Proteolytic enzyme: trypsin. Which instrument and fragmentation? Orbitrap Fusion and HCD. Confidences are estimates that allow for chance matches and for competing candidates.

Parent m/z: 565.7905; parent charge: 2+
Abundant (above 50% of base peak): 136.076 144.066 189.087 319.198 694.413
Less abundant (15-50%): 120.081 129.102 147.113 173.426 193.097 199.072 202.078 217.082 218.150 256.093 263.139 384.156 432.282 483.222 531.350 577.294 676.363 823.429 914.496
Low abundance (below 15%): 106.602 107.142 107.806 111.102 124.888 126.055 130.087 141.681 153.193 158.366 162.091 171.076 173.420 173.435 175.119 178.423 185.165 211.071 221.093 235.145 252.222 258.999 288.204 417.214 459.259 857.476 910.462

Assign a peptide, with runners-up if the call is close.
DTGYYVITAK - secure, 99%

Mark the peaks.
129.10,y1-H2O
130.09,y1-NH3
136.08,immonium Y
147.11,y1
189.09,a2
193.10,internal GY-CO
199.07,b2-H2O
217.08,b2
218.15,y2
221.09,internal GY
235.15,internal YV-CO
256.09,b3-H2O
263.14,internal YV
319.20,y3
384.16,internal GYY
432.28,y4
483.22,internal GYYV
531.35,y5
694.41,y6
857.48,y7
914.50,y8

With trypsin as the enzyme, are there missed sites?
Missed sites: 0.